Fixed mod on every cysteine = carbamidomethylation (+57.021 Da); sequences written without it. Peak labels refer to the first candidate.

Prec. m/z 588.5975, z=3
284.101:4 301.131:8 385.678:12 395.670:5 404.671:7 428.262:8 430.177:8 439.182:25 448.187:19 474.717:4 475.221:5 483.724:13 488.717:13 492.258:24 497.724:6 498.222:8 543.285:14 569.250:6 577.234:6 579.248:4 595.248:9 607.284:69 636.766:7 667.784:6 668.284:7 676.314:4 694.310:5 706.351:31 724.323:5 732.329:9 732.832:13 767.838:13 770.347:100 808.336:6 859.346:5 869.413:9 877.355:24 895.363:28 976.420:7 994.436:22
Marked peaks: 492.258 (y4); 607.284 (y5 +D); 770.347 (y6 +Y); 385.678 (y6²⁺); 869.413 (y7 +V); 732.329 (y13²⁺); 301.131 (b2 +YH); 808.336 (b7); 404.671 (b7²⁺); 895.363 (b8 +S); 448.187 (b8²⁺); 994.436 (b9 +V); 497.724 (b9²⁺); 579.248 (b10²⁺ +Y); 636.766 (b11²⁺ +D); 428.262 (y4-CH4SO); 543.285 (y5-CH4SO); 706.351 (y6-CH4SO); 395.670 (b7-H2O²⁺); 877.355 (b8-H2O); 439.182 (b8-H2O²⁺); 976.420 (b9-H2O); 488.717 (b9-H2O²⁺); 595.248 (PHGDTS internal); 732.832 (y13²⁺ isotope)
Ranking:
1. YHPHGDTSVYDAM[Oxidation]VR 90%
Mods: oxidation on M13
Calculated mass: 1762.7733 Da
Precursor mass error: -1.5 ppm
Intensity explained: 83%
Stretches of unproven order: Y1-H2, P3-T7, A12-R15

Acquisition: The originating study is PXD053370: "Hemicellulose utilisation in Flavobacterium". The sample was prepared from Flavobacterium sp. F52. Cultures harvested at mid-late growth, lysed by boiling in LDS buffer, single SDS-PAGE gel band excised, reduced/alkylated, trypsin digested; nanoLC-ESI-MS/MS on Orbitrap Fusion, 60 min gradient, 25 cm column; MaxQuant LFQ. The protein sample was treated with trypsin for digestion. The data come from Orbitrap Fusion.